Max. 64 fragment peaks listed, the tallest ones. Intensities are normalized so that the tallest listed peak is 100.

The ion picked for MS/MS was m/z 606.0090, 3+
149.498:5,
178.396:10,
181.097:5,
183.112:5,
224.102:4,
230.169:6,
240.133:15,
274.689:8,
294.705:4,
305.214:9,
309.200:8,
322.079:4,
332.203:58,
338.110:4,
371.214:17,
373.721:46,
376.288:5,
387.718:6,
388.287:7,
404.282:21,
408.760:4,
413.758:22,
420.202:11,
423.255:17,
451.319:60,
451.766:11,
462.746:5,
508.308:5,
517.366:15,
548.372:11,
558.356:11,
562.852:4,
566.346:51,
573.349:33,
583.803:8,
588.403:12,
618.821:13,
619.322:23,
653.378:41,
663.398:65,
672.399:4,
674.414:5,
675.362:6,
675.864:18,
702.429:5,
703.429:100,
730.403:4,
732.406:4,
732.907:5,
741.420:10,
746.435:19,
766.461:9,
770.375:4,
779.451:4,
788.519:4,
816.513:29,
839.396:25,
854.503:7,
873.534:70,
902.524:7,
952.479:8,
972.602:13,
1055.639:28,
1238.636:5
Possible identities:
  [TMTpro]-VLADLGVT[Phospho]PDK[TMTpro] (99%)
PTMs: a TMTpro tag on the N-terminus, phosphorylation on T8 and a TMTpro tag on K11
Chemical formula: C66[13C]14H137N14[15N]4O26P
Explained intensity: 64%
Cleavages seen: 10 of 10
Protein: Protein kinase C epsilon type (PRKCE, Q02156)
Location: 302-312
Protein's organism: Homo sapiens
Observed mass: 1815.005 Da
Peak assignments: 451.319 y1, 566.346 y2, 663.398 y3, 332.203 y3++, 404.282 b1, 517.366 b2, 588.403 b3, 703.429 b4, 816.513 b5, 873.534 b6, 972.602 b7, 746.435 y4-H3PO4, 373.721 y4-H3PO4++, 423.255 y5-H3PO4++, 902.524 y6-H3PO4, 451.766 y6-H3PO4++, 508.308 y7-H3PO4++, 1055.639 b8-H3PO4, 376.288 a1, 788.519 a5, 573.349 precursor-H3PO4+++, 338.110 int. GVT[Phospho], 305.214 whole tag

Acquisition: Organism(s): Homo sapiens. Conditions of this sample: extract: phosphopeptide enrichment (Fe-NTA). Digestion: trypsin. For these measurements the instrument was Orbitrap Fusion Lumos and fragmentation was done by HCD.